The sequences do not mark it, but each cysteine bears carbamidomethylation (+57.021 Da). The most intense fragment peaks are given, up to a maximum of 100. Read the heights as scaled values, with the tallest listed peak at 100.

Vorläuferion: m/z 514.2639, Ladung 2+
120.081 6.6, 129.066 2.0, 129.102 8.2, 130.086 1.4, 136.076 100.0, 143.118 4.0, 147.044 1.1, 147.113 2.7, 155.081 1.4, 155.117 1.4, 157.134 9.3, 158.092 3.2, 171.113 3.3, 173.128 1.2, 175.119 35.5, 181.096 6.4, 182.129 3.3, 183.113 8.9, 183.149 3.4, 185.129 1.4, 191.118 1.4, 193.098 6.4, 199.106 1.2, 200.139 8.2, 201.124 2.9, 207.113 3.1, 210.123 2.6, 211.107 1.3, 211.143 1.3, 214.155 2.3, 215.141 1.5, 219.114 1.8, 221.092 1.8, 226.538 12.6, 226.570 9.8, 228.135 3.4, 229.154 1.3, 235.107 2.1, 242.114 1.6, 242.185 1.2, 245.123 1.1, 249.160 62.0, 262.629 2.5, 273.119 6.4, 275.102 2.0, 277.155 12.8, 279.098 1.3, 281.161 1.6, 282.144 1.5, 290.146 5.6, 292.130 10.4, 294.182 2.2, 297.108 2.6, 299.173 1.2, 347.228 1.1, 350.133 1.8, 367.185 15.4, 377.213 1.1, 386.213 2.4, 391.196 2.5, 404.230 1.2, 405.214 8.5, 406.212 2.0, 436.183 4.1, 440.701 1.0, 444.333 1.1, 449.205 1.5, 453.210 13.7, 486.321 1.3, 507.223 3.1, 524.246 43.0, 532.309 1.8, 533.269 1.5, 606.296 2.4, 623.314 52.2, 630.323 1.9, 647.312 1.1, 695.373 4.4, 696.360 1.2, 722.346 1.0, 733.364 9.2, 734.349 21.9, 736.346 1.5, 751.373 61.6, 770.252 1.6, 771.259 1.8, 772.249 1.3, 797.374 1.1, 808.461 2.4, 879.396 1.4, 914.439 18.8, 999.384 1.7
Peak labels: 136.076 [imm. Y], 249.160 [a2], 751.373 [y6], 623.314 [y5], 524.246 [y4], 175.119 [y1], 734.349 [y6-NH3], 914.439 [y7], 367.185 [y6-H2O++], 453.210 [y3], 277.155 [b2], 292.130 [internal YQ], 733.364 [y6-H2O], 405.214 [b3], 200.139 [internal QV-CO], 273.119 [y2-NH3], 290.146 [y2], 436.183 [y3-NH3], 143.118 [internal VA-CO], 228.135 [internal QV], 171.113 [internal VA], 158.092 [y1-NH3], 207.113 [internal AY-CO], 507.223 [y4-NH3], 262.629 [y4++], 391.196 [internal YQV], 235.107 [internal AY], 350.133 [internal AYD], 449.205 [y7-NH3++], 279.098 [internal YD], 299.173 [internal QVA]
First choice: LYQVAYDR
Estimated probability: 0.99
Mods: none; Chemical formula: C47H70N12O14; Calculated mass: 1026.5134 Da; From protein: Probable glycine dehydrogenase (decarboxylating) subunit 2 (gcvPB, A0ABX5QRC0); Species: Fervidobacterium changbaicum; Neutral mass: 1026.513 Da

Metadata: The biological source of the sample is Fervidobacterium changbaicum. Conditions of this sample: strain: CBS-1; genome: CP026721. Proteins were proteolysed with trypsin. These spectra were measured on Orbitrap Exploris 480.